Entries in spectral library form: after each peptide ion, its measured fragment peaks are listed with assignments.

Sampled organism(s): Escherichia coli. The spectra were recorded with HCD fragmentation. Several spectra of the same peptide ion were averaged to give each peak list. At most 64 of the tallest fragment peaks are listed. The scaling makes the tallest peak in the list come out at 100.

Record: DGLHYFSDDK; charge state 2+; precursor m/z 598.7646
120.08 16 imm(F)
129.10 61 y1-H2O
130.09 45 y1-NH3
136.08 18 imm(Y)
143.12 7 internal-GL-CO
147.11 59 y1
171.11 5 internal-GL
173.06 5 b2
173.13 15
175.12 13
185.17 6
187.14 6
201.12 13
209.09 6
215.14 4
223.16 4 internal-LH-CO
226.12 16
227.10 6
244.13 11 y2-H2O
245.11 11 y2-NH3
251.15 7 internal-LH
258.15 5 a3
262.14 100 y2
265.09 5
273.14 16 internal-HY-CO
283.14 10 internal-YF-CO
286.14 5 b3
290.16 5
301.13 28 internal-HY
308.17 12 internal-GLH
311.14 8 internal-YF
318.09 3 internal-SDD
377.16 11 y3
378.18 5
395.20 25 a4
405.19 7 b4-H2O
406.17 5
423.20 49 b4
430.19 8
446.19 5 y4-H2O
448.20 5 internal-HYF
456.20 37 y7^2
464.20 24 y4
471.24 5 internal-GLHY
541.25 11 y9^2
558.27 15 a5
568.25 3 b5-H2O
586.26 24 b5
589.76 6 precursor-H2O^2
590.26 6 precursor-H2O^2 iso1
593.26 4 y5-H2O
611.27 32 y5
650.26 15
705.34 5 a6
733.33 8 b6
756.32 4 y6-H2O
765.28 8
774.33 46 y6
820.36 6 b7
893.38 4 y7-H2O
911.39 16 y7
917.38 3 b8-H2O
935.39 12 b8
1050.42 5 b9
Probability: 99%

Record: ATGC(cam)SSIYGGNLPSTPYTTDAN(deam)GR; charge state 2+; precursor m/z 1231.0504
133.04 6 imm(C(cam))
136.08 7 imm(Y)
173.09 8 b2
175.12 11 y1
232.14 100 y2
347.17 23 y3
418.20 40 y4
533.23 13 y5
546.19 8 b6-H2O
603.29 18
614.27 7
631.28 8
632.28 6 y12-NH3^2
634.28 12 y6
641.27 9
659.28 13 b7-H2O
660.31 31
735.32 17 y7
761.36 25
859.92 11
874.44 13
995.45 78 y9
1012.60 13
1096.49 10 y10
1164.50 11 b12-NH3
1181.52 10 b12
1182.53 14 b12 iso1
1214.62 8
1280.58 94 y12
1281.58 94 y12 iso1
1393.66 11 y13
1394.66 15 y13 iso1
1564.73 7 y15
1565.73 10 y15 iso1
1621.74 17 y16
1622.75 37
1784.81 18 y17
1785.82 26 y17 iso1
1786.79 10 y17 iso2
Probability: 99%